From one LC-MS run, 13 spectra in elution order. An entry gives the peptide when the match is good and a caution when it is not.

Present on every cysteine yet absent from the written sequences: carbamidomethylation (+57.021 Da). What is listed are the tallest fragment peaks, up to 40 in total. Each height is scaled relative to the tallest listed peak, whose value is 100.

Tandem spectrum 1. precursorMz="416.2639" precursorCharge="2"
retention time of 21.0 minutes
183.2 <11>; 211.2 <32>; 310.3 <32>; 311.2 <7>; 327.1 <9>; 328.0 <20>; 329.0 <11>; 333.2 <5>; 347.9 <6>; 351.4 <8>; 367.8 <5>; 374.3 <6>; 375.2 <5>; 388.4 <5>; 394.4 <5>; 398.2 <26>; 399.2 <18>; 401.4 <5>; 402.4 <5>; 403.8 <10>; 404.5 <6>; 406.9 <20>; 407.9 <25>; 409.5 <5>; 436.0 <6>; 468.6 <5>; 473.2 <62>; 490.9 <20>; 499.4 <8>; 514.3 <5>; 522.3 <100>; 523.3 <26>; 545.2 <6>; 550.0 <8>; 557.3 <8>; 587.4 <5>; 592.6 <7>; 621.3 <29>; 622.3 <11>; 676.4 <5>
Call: PLVPIRH
Match probability: 0.99
Share of listed intensity explained: 42%
Cleavages seen: 4 of 6
Observed mass: 830.513 Da
Annotation:
m/z 183.2: a2
m/z 211.2: b2
m/z 310.3: b3
m/z 367.8: y6^2
m/z 522.3: y4
m/z 523.3: y4 13C
m/z 621.3: y5
m/z 622.3: y5 13C
m/z 676.4: b6

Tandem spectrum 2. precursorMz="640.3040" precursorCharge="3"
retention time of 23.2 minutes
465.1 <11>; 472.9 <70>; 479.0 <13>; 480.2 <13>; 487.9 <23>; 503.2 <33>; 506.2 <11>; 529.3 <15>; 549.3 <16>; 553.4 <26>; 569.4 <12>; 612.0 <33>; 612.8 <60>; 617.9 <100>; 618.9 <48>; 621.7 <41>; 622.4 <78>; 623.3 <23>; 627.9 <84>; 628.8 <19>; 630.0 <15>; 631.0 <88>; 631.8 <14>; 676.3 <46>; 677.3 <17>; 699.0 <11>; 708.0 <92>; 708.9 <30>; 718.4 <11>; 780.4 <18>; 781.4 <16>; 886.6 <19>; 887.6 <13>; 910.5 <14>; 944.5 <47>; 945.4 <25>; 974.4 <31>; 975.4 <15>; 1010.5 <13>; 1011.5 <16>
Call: RGPSMM[Oxidation]PGGSPEAYSHIK at M+1
Match probability: 0.60
Close rivals: RGPSM[Oxidation]MPGGSPEAYSHIK at M+1, probability 0.20
Same sequence; the site is what is uncertain.
Observed mass: 1917.890 Da (M+1 peak)
Annotation for the first candidate:
m/z 472.9: y8^2
m/z 487.9: b10^2
m/z 529.3: b5
m/z 621.7: y12^2
m/z 676.3: b6
m/z 677.3: b6 13C
m/z 718.4: y6
m/z 886.6: b17^2
m/z 944.5: y8
m/z 945.4: y8 13C
m/z 974.4: b10
m/z 975.4: b10 13C

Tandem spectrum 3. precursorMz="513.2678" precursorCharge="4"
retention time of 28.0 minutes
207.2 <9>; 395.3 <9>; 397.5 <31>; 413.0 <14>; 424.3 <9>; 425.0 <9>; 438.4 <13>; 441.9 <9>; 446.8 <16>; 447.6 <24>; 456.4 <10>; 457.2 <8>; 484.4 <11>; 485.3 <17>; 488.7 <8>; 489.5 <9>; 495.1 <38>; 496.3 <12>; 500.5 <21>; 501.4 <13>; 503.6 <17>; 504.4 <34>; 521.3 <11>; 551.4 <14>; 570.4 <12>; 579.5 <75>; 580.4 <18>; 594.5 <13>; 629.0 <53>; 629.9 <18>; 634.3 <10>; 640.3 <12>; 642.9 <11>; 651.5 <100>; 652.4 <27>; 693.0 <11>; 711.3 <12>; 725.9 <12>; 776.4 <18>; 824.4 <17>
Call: VRPVVNQVELHPMCSQR at M+1
Match probability: 0.50
Observed mass: 2049.042 Da (M+1 peak)
Annotation:
m/z 397.5: b7^2
m/z 446.8: b8^2
m/z 551.4: b5
m/z 579.5: y9^2
m/z 629.0: y10^2
m/z 693.0: y11^2
m/z 776.4: b7-NH3

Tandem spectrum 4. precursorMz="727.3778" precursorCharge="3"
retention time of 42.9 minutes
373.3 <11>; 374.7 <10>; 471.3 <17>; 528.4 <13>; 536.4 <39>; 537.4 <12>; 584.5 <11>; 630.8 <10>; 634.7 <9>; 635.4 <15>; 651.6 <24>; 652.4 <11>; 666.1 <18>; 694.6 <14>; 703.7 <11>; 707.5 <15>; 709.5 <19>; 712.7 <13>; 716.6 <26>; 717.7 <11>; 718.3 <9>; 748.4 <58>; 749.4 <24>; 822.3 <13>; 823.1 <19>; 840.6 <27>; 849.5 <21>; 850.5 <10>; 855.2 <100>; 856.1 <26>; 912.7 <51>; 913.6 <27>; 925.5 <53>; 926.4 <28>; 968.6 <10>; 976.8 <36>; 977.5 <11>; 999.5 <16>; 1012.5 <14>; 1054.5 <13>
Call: AGVKDYRLTYYTPDYVVR at M+1
Match probability: 0.99
Share of listed intensity explained: 59%
Cleavages seen: 9 of 17
Observed mass: 2179.112 Da (M+1 peak)
Annotation:
m/z 373.3: y3
m/z 471.3: b5
m/z 536.4: y4
m/z 537.4: y4 13C
m/z 584.5: b10^2
m/z 651.6: y15^3 or y5
m/z 666.1: b11^2
m/z 707.5: b12-H2O^2
m/z 716.6: b12^2
m/z 748.4: y6
m/z 749.4: y6 13C
m/z 822.3: b14^2
m/z 849.5: y7
m/z 850.5: y7 13C
m/z 855.2: y13^2
m/z 912.7: y14^2
m/z 976.8: y15^2
m/z 1012.5: y8
m/z 1054.5: y17^2

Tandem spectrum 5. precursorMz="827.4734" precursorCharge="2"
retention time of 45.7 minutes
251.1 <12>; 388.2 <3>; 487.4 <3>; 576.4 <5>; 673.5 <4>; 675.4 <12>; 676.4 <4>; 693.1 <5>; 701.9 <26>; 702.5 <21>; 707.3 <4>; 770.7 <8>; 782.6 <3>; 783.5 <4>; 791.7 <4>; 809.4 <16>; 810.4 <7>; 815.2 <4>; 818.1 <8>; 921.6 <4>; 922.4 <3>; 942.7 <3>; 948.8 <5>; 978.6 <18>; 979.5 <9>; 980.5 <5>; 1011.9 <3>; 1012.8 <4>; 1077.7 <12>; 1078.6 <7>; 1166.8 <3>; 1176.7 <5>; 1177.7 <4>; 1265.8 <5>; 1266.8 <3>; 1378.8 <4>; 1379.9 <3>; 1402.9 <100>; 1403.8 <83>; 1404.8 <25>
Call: LHPEVVGTFSVVIQK at M+1
Match probability: 0.99
Share of listed intensity explained: 77%
Cleavages seen: 10 of 14
Observed mass: 1652.932 Da (M+1 peak)
Annotation:
m/z 251.1: b2
m/z 388.2: y3
m/z 487.4: y4
m/z 576.4: b5
m/z 673.5: y6
m/z 675.4: b6
m/z 676.4: b6 13C
m/z 701.9: y13^2
m/z 770.7: y14^2
m/z 818.1: prec-H2O^2
m/z 921.6: y8
m/z 922.4: y8 13C
m/z 978.6: y9
m/z 979.5: y9 13C
m/z 980.5: b9
m/z 1077.7: y10
m/z 1078.6: y10 13C
m/z 1166.8: b11
m/z 1176.7: y11
m/z 1177.7: y11 13C
m/z 1265.8: b12
m/z 1266.8: b12 13C
m/z 1378.8: b13
m/z 1379.9: b13 13C
m/z 1402.9: y13
m/z 1403.8: y13 13C

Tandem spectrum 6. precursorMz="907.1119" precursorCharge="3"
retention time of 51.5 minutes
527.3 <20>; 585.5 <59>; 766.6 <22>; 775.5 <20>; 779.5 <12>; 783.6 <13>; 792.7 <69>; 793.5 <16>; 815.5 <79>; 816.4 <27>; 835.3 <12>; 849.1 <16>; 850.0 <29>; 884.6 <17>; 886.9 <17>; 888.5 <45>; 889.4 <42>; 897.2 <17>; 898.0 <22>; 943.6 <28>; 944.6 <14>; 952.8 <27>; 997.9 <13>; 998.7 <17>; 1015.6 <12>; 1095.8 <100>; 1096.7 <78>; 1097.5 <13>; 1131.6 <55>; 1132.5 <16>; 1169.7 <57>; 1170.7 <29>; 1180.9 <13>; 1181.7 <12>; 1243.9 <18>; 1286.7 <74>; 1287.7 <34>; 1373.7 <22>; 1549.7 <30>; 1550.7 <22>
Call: TMAENGQDLHAFYAPGSLPETISLR at M+1
Match probability: 0.90
Share of listed intensity explained: 30%
Cleavages seen: 4 of 24
Observed mass: 2718.314 Da (M+1 peak)
Annotation:
m/z 766.6: b14-H2O^2
m/z 775.5: b14^2
m/z 815.5: y7
m/z 816.4: y7 13C
m/z 886.9: b17-H2O^2
m/z 943.6: b18-H2O^2
m/z 952.8: b18^2
m/z 1015.6: y9
m/z 1169.7: y11
m/z 1170.7: y11 13C
m/z 1243.9: y23^2
m/z 1549.7: b14

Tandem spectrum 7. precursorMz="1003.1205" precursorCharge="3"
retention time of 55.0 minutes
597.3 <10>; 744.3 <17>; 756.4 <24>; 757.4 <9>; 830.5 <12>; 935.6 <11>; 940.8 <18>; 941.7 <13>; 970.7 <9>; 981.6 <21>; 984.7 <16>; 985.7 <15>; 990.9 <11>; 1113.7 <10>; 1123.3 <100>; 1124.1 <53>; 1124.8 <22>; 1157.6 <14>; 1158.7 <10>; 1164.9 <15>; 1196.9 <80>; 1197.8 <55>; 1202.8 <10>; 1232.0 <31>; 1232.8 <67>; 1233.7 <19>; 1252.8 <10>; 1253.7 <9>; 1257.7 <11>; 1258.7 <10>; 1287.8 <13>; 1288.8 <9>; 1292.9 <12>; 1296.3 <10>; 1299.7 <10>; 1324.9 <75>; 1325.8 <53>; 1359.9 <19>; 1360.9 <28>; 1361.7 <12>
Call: ANTAGQAFPQCVFDHWDVMPM[Oxidation]NPLDK at M+2
Match probability: 0.80
Close rivals: ANTAGQAFPQCVFDHWDVM[Oxidation]PMNPLDK at M+2, probability 0.10
Same sequence; the site is what is uncertain.
Observed mass: 3006.340 Da (M+2 peak)
Annotation for the first candidate:
m/z 597.3: b7-NH3
m/z 744.3: b8-NH3
m/z 830.5: y7
m/z 1123.3: y18^2
m/z 1157.6: y10-H2O
m/z 1158.7: y10-H2O 13C
m/z 1196.9: y19^2
m/z 1232.0: y20^2
m/z 1296.3: y21^2
m/z 1324.9: y22^2

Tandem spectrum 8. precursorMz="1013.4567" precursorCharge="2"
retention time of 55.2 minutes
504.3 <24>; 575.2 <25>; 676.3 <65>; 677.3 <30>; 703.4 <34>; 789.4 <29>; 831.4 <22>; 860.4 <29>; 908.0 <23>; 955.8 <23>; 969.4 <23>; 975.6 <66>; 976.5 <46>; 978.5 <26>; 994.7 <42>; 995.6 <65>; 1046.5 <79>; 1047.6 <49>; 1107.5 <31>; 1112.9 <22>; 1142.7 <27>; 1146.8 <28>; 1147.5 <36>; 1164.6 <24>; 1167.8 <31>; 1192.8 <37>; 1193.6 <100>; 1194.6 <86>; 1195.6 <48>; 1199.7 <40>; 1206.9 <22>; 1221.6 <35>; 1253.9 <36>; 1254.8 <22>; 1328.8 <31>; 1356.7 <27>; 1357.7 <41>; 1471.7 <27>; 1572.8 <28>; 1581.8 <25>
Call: AMSYTNYFADALTAEAER at M+2
Match probability: 0.99
Share of listed intensity explained: 51%
Cleavages seen: 9 of 17
Observed mass: 2024.899 Da (M+2 peak)
Annotation:
m/z 504.3: y4
m/z 575.2: y5
m/z 676.3: y6
m/z 677.3: y6 13C
m/z 789.4: y7
m/z 831.4: b7
m/z 860.4: y8
m/z 975.6: y9
m/z 976.5: y9 13C
m/z 978.5: b8
m/z 1046.5: y10
m/z 1047.6: y10 13C
m/z 1147.5: b10-NH3
m/z 1164.6: b10
m/z 1193.6: y11
m/z 1194.6: y11 13C
m/z 1356.7: y12

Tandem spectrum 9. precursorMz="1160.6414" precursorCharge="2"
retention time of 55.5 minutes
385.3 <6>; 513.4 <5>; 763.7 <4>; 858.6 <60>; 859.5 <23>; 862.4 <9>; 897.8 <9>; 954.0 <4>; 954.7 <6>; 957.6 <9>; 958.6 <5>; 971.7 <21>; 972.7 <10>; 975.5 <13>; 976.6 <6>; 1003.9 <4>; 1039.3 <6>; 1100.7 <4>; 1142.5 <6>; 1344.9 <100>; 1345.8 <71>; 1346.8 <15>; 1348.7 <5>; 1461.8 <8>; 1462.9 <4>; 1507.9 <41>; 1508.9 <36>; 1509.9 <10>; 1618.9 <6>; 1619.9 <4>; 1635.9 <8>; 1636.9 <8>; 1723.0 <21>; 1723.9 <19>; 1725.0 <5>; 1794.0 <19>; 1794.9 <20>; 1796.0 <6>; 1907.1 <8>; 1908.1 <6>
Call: ELAVIASQYPFEIPTFKPLR at M+1
Match probability: 0.99
Share of listed intensity explained: 90%
Cleavages seen: 12 of 19
Observed mass: 2319.268 Da (M+1 peak)
Annotation:
m/z 513.4: y4
m/z 858.6: y7
m/z 859.5: y7 13C
m/z 862.4: y14^2
m/z 897.8: y15^2
m/z 954.0: y16^2
m/z 957.6: b9-H2O
m/z 971.7: y8
m/z 972.7: y8 13C
m/z 975.5: b9
m/z 976.6: b9 13C
m/z 1003.9: y17^2
m/z 1039.3: y18^2
m/z 1100.7: y9
m/z 1344.9: y11
m/z 1345.8: y11 13C
m/z 1348.7: b12
m/z 1461.8: b13
m/z 1462.9: b13 13C
m/z 1507.9: y12
m/z 1508.9: y12 13C
m/z 1618.9: y13-NH3
m/z 1619.9: y13-NH3 13C
m/z 1635.9: y13
m/z 1636.9: y13 13C
m/z 1723.0: y14
m/z 1723.9: y14 13C
m/z 1794.0: y15
m/z 1794.9: y15 13C
m/z 1907.1: y16
m/z 1908.1: y16 13C

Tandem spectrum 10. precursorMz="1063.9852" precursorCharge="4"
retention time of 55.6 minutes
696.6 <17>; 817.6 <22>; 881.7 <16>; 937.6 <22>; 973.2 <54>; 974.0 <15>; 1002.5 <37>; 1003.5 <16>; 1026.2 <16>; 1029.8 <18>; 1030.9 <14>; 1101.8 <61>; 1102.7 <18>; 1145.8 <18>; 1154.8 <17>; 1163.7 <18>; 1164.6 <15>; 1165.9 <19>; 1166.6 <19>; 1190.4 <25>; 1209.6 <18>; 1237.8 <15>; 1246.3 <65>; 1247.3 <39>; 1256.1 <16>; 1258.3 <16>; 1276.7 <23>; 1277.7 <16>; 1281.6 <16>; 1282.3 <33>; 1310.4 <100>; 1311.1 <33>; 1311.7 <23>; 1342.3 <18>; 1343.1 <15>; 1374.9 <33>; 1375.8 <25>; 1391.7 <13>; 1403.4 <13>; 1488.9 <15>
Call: NLLEIAHENEIDLEGACEGSLACSTCHLIFEDEATYK at M+1
Match probability: 0.90
Share of listed intensity explained: 65%
Cleavages seen: 12 of 36
Observed mass: 4251.912 Da (M+1 peak)
Annotation:
m/z 696.6: b12^2
m/z 817.6: b14^2
m/z 881.7: b16^2
m/z 937.6: y15^2
m/z 973.2: y16^2
m/z 1002.5: y8
m/z 1003.5: y8 13C
m/z 1026.2: b18^2
m/z 1029.8: y17^2
m/z 1101.8: y19^2
m/z 1154.8: b21^2 or y30^3
m/z 1163.7: b10
m/z 1164.6: b10 13C
m/z 1165.9: y20^2
m/z 1190.4: b22^2
m/z 1246.3: y21^2
m/z 1276.7: b11
m/z 1277.7: b11 13C
m/z 1281.6: y22^2 or b34^3
m/z 1310.4: y23^2
m/z 1374.9: y24^2
m/z 1391.7: b12
m/z 1488.9: y26^2

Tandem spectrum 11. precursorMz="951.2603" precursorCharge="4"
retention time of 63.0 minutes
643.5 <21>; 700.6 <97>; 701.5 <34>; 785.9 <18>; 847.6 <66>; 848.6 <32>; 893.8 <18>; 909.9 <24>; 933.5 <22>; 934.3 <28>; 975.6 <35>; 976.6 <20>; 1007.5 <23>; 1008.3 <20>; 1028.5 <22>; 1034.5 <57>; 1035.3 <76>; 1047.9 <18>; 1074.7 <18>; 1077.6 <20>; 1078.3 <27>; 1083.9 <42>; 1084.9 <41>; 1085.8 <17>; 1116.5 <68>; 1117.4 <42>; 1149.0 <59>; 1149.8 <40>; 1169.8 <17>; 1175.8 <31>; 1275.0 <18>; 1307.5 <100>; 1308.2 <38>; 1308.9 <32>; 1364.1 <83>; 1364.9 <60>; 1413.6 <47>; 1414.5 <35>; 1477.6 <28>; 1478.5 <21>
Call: LYFEPITVEDVLNVIEAERPEGVIVQFGGQTPLK at M+2
Match probability: 0.75
Close rivals: LYFEPITVEDVLN[Deamidated]VIEAERPEGVIVQFGGQTPLK at M+1, probability 0.10
Either deamidation, or the instrument picked a heavier isotope.
Observed mass: 3801.012 Da (M+2 peak)
Annotation for the first candidate:
m/z 643.5: y6
m/z 700.6: y7
m/z 701.5: y7 13C
m/z 785.9: y15^2
m/z 847.6: y8
m/z 848.6: y8 13C
m/z 975.6: y9
m/z 976.6: y9 13C
m/z 1028.5: y19^2
m/z 1074.7: y10
m/z 1116.5: b19^2
m/z 1175.8: y32^3
m/z 1307.5: b23^2
m/z 1364.1: b24^2
m/z 1413.6: b25^2
m/z 1477.6: b26^2

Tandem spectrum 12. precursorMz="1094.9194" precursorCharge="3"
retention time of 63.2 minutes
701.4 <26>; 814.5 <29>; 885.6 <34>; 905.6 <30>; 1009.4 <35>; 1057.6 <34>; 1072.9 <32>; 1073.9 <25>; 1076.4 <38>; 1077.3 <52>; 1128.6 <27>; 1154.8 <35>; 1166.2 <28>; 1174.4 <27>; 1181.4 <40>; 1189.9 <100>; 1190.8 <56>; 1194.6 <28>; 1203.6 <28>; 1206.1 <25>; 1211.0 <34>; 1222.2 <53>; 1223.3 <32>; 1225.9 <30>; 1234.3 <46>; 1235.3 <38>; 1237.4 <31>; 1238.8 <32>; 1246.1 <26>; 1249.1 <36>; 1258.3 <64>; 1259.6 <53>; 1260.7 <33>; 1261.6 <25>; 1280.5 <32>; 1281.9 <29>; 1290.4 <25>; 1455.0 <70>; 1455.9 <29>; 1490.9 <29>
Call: LLLAPNPADPQEPPCLLEALATAALQQAAAGR at M+2
Match probability: 0.90
Share of listed intensity explained: 38%
Cleavages seen: 9 of 31
Observed mass: 3281.736 Da (M+2 peak)
Annotation:
m/z 701.4: y7
m/z 814.5: y8
m/z 885.6: y9
m/z 905.6: b9
m/z 1057.6: y11
m/z 1076.4: y21^2
m/z 1077.3: b20^2
m/z 1128.6: y12
m/z 1189.9: b23-H2O^2
m/z 1234.3: b24^2
m/z 1246.1: y24^2
m/z 1259.6: b12
m/z 1260.7: b12 13C
m/z 1281.9: y25^2 or b25-H2O^2

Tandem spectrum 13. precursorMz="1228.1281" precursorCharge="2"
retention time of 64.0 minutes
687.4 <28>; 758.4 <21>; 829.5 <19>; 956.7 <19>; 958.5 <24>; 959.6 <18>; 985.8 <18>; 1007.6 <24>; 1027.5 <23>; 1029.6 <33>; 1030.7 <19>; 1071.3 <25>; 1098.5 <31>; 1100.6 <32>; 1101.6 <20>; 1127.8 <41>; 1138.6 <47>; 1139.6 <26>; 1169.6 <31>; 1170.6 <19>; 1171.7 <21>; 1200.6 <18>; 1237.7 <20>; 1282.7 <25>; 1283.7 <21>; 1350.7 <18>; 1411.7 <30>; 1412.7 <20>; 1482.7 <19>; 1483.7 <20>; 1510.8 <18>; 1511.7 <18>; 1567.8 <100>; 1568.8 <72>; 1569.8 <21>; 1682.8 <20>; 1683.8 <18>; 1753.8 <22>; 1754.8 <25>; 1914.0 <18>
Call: VTLGNGPTFGCIVMTDFLEALAK at M+1
Match probability: 0.85
Share of listed intensity explained: 42%
Cleavages seen: 9 of 22
Observed mass: 2454.242 Da (M+1 peak)
Annotation:
m/z 985.8: y18^2
m/z 1007.6: y9
m/z 1071.3: y20^2
m/z 1127.8: y21^2
m/z 1138.6: y10
m/z 1139.6: y10 13C
m/z 1200.6: b12-NH3
m/z 1237.7: y11
m/z 1350.7: y12
m/z 1510.8: y13
m/z 1511.7: y13 13C
m/z 1567.8: y14
m/z 1568.8: y14 13C

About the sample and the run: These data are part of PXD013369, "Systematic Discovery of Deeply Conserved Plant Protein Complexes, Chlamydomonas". The origin of the sample is Chlamydomonas reinhardtii. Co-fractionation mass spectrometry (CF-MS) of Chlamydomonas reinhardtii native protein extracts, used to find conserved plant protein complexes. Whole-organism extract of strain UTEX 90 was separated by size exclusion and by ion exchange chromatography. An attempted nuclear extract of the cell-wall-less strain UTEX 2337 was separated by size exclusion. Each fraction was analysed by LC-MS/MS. Experimental condition: run type: fraction series; material: whole cells; fraction: 50. Peptides were produced with trypsin as the protease. Spectra were acquired by CID fragmentation. Expect fragment mass errors of up to 0.5 m/z.